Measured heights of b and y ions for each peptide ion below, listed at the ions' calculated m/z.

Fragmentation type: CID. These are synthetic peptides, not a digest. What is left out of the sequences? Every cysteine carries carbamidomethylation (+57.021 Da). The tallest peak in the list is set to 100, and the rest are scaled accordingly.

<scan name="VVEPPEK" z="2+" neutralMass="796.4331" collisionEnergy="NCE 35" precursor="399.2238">
<mzs>147.113 199.144 276.155 328.187 349.690 373.208 425.239 470.261 522.292 599.304 651.335</mzs>
<intensities>44 8 14 24 2 4 1 3 47 3 100</intensities>
<label>"y(1)" "b(2)" "y(2)" "b(3)" "y(6)^2" "y(3)" "b(4)" "y(4)" "b(5)" "y(5)" "b(6)"</label>
</scan>

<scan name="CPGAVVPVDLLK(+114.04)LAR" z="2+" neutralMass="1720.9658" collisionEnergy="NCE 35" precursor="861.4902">
<mzs>315.112 359.240 386.149 485.218 569.851 584.286 601.378 619.385 681.339 704.438 714.462 732.948 774.434 780.407 781.475 827.546 895.434 942.573 1041.641 1121.602 1138.694 1237.763 1336.831 1363.740 1407.868 1464.890 1547.861</mzs>
<intensities>3 2 7 14 5 28 6 2 1 1 4 8 1 3 4 7 2 3 1 2 100 30 12 2 2 1 2</intensities>
<label>"b(3)" "y(3)" "b(4)" "b(5)" "y(9)^2" "b(6)" "y(4)" "y(10)^2" "b(7)" "y(12)^2" "y(5)" "y(13)^2" "b(14)^2" "b(8)" "y(14)^2" "y(6)" "b(9)" "y(7)" "y(8)" "b(11)" "y(9)" "y(10)" "y(11)" "b(12)" "y(12)" "y(13)" "b(14)"</label>
</scan>

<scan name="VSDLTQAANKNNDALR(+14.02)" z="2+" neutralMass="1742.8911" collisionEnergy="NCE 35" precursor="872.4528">
<mzs>302.219 373.256 415.219 479.757 488.283 515.275 516.266 550.794 602.326 614.823 644.325 665.347 715.362 716.369 721.889 778.389 779.403 786.399 822.919 844.464 900.442 958.506 1028.537 1029.544 1100.581 1142.580 1228.639 1256.623 1329.687 1371.650 1555.771</mzs>
<intensities>9 45 3 3 6 10 5 4 14 15 9 28 10 57 69 1 24 7 14 45 3 72 4 100 91 5 30 4 22 53 8</intensities>
<label>"y(2)" "y(3)" "b(4)" "y(8)^2" "y(4)" "y(9)^2" "b(5)" "y(10)^2" "y(5)" "y(11)^2" "b(6)" "y(12)^2" "b(7)" "y(6)" "y(13)^2" "b(15)^2" "y(14)^2" "b(8)" "y(15)^2" "y(7)" "b(9)" "y(8)" "b(10)" "y(9)" "y(10)" "b(11)" "y(11)" "b(12)" "y(12)" "b(13)" "b(15)"</label>
</scan>

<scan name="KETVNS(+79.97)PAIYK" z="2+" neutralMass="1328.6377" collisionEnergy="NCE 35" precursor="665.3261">
<mzs>258.145 310.176 359.193 423.260 454.200 458.261 494.297 536.757 572.304 591.350 592.273 601.279 739.302 758.348 872.391 907.392 971.460 1020.476 1072.507 1183.539 1201.550</mzs>
<intensities>12 42 3 12 2 18 4 4 14 100 25 12 3 7 15 9 6 33 17 23 6</intensities>
<label>"b(2)" "y(2)" "b(3)" "y(3)" "b(8)^2" "b(4)" "y(4)" "y(9)^2" "b(5)" "y(5)" "b(10)^2" "y(10)^2" "b(6)" "y(6)" "y(7)" "b(8)" "y(8)" "b(9)" "y(9)" "b(10)" "y(10)"</label>
</scan>

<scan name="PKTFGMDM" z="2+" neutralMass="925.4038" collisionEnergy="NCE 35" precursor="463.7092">
<mzs>150.058 226.155 237.639 265.085 266.150 327.203 331.670 389.184 396.126 453.147 474.271 531.293 600.216 662.333 701.263 777.360 829.358</mzs>
<intensities>11 12 1 31 3 4 2 100 3 5 6 3 5 37 10 33 9</intensities>
<label>"y(1)" "b(2)" "b(4)^2" "y(2)" "b(5)^2" "b(3)" "b(6)^2" "b(7)^2" "y(3)" "y(4)" "b(4)" "b(5)" "y(5)" "b(6)" "y(6)" "b(7)" "y(7)"</label>
</scan>

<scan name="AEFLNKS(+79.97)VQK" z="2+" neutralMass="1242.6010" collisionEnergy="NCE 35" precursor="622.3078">
<mzs>201.087 275.171 348.155 352.192 374.240 448.734 461.239 485.226 522.268 541.238 549.255 575.282 586.789 669.333 703.377 783.376 870.376 896.460 969.444 1043.529 1097.503</mzs>
<intensities>16 13 33 3 22 8 15 3 100 26 4 25 10 10 29 21 6 14 7 5 32</intensities>
<label>"b(2)" "y(2)" "b(3)" "b(6)^2" "y(3)" "y(7)^2" "b(4)" "b(8)^2" "y(8)^2" "y(4)" "b(9)^2" "b(5)" "y(9)^2" "y(5)" "b(6)" "y(6)" "b(7)" "y(7)" "b(8)" "y(8)" "b(9)"</label>
</scan>

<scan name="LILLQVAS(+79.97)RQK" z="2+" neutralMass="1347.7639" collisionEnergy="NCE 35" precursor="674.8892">
<mzs>227.175 275.171 335.158 340.259 384.692 431.272 448.721 453.344 505.263 537.807 561.805 581.402 598.271 601.836 618.347 669.308 680.471 751.508 768.376 896.435 918.506 1009.519 1074.607 1122.603 1202.666</mzs>
<intensities>21 10 3 51 8 52 7 15 17 9 45 100 26 8 59 2 7 18 20 5 6 8 9 16 16</intensities>
<label>"b(2)" "y(2)" "y(5)^2" "b(3)" "y(6)^2" "y(3)" "y(7)^2" "b(4)" "y(8)^2" "b(9)^2" "y(9)^2" "b(5)" "y(4)" "b(10)^2" "y(10)^2" "y(5)" "b(6)" "b(7)" "y(6)" "y(7)" "b(8)" "y(8)" "b(9)" "y(9)" "b(10)"</label>
</scan>

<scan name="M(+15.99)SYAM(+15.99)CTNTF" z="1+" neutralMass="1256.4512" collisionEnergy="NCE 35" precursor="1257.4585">
<mzs>398.138 469.175 616.211 642.255 776.241 789.291 860.328 877.289 991.332 1023.391 1092.380 1110.423</mzs>
<intensities>2 5 26 16 22 32 30 24 66 32 100 4</intensities>
<label>"b(3)" "b(4)" "b(5)" "y(5)" "b(6)" "y(6)" "y(7)" "b(7)" "b(8)" "y(8)" "b(9)" "y(9)"</label>
</scan>